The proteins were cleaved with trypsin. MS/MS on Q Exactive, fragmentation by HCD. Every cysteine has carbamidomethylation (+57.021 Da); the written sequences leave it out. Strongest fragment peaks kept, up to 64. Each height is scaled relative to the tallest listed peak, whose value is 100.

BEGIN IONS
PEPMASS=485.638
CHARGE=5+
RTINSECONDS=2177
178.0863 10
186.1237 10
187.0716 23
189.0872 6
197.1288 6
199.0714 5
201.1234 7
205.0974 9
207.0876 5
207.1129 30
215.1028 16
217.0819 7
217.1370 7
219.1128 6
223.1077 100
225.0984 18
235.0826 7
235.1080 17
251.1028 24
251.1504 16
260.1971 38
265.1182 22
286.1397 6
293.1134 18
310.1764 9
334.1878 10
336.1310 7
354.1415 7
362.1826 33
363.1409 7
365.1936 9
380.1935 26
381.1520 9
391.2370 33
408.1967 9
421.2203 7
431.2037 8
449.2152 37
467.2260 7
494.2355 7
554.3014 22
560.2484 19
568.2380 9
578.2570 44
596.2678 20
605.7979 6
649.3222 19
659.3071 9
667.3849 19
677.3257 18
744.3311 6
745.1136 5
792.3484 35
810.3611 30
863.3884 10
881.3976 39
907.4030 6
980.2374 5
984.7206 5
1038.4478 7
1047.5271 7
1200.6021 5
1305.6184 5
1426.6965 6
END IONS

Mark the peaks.
260.1971,y2+
391.2370,y3+
554.3014,y4+
667.3849,y5+
1047.5271,y8+
605.7979,y9++
649.3222,y10++
380.1935,b3+
467.2260,b4+
596.2678,b5+
810.3611,b7+
881.3976,b8+
1426.6965,y11-H2O+
362.1826,b3-H2O+
449.2152,b4-H2O+
578.2570,b5-H2O+
677.3257,b6-H2O+
792.3484,b7-H2O+
863.3884,b8-H2O+
187.0716,internal DA
189.0872,internal SE-CO
199.0714,internal SE-H2O
207.0876,internal HS-H2O
207.1129,internal FS-CO
215.1028,internal VD
217.0819,internal SE
223.1077,internal SY-CO
225.0984,internal HS
235.1080,internal FS
251.1028,internal SY
251.1504,internal LH
265.1182,internal YE-CO
286.1397,internal VDA
293.1134,internal YE
336.1310,internal HSE-H2O
354.1415,internal HSE
363.1409,internal ENH-H2O
365.1936,internal NHL
381.1520,internal ENH
408.1967,internal LYM
494.2355,internal ENHL

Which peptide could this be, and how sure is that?
ELHSEVDAVFSYENHLYMIK (firm)

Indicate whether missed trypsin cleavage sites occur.
No missed sites.